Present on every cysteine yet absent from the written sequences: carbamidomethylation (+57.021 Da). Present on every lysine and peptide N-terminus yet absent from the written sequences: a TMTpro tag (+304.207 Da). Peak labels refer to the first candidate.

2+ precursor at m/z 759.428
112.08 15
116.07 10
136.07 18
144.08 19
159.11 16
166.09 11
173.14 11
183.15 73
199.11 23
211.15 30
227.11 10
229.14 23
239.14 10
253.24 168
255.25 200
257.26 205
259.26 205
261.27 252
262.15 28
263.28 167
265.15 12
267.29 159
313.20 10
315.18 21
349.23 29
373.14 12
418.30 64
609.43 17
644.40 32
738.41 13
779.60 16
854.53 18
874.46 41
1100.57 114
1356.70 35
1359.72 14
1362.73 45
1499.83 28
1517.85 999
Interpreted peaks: 262.15: y2 | 418.30: b1 | 644.40: b3 | 854.53: b5 | 874.46: y8 | 1100.57: y10 | 1517.85: prec
First choice: LPEPIVSTDSR
P(correct): 90%
Molecular formula: C60[13C]7H113N15[15N]2O22; Calculated monoisotopic mass: 1516.8422 Da; Intensity explained: 41%; Bond coverage: 4 of 10; Precursor neutral mass: 1516.841 Da; Residues the ladder does not order: P2-E3, P4-I5, V6-D9, S10-R11

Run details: The biological material was derived from Cricetulus griseus. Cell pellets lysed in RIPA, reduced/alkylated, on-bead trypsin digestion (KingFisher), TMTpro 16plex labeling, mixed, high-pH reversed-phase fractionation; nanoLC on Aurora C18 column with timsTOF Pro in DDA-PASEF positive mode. Experimental condition: run type: fraction series; strain: CHO-K1 GS; material: cells; extract: tryptic peptides, high pH reversed-phase fraction; fraction: fraction 2. Proteins were digested with trypsin. Spectra from timsTOF Pro.